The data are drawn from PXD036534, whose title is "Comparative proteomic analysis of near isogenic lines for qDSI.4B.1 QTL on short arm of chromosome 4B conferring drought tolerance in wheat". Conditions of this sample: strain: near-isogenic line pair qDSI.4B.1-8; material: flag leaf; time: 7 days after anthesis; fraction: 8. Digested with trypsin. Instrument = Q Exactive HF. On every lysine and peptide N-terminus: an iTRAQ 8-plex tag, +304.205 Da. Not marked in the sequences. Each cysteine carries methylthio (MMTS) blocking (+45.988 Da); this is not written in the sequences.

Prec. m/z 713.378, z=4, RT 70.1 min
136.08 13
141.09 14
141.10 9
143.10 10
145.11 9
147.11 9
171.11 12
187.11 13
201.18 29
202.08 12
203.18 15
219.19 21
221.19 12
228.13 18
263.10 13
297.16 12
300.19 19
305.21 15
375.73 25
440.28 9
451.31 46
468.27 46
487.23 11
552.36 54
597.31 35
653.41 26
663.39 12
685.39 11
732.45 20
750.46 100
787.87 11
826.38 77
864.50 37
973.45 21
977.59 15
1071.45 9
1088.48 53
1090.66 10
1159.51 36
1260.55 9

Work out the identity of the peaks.
- y1 +K, 451.31
- y2 +T, 552.36
- y3 +T, 653.41
- y4 +P, 750.46
- y4^2, 375.73
- y5 +N, 864.50
- y6 +I, 977.59
- y7 +I, 1090.66
- b1 +Y, 468.27
- b2 +E, 597.31
- b4 +DN, 826.38
- b5 +F, 973.45
- b6 +D, 1088.48
- b7 +A, 1159.51
- b8 +T, 1260.55
- y4-H2O, 732.45
- b6-NH3, 1071.45
- a1, 440.28
- int(SV), 187.11
- int(SN), 202.08
- int(NL), 228.13
- int(FD), 263.10
- int(LSV), 300.19
- Imm-Y, 136.08
- whole tag, 305.21

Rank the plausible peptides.
YEDNFDATSNLSVIINPTTK - high, 99%

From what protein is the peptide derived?
Oxygen-evolving enhancer protein 2, chloroplastic (PSBP, Q00434), residues 122 to 141 (other genes whose proteins hold it: 5).

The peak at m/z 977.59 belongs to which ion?
For m/z 977.59, the assignment is y6: the last 6 residues (INPTTK), charge 1+.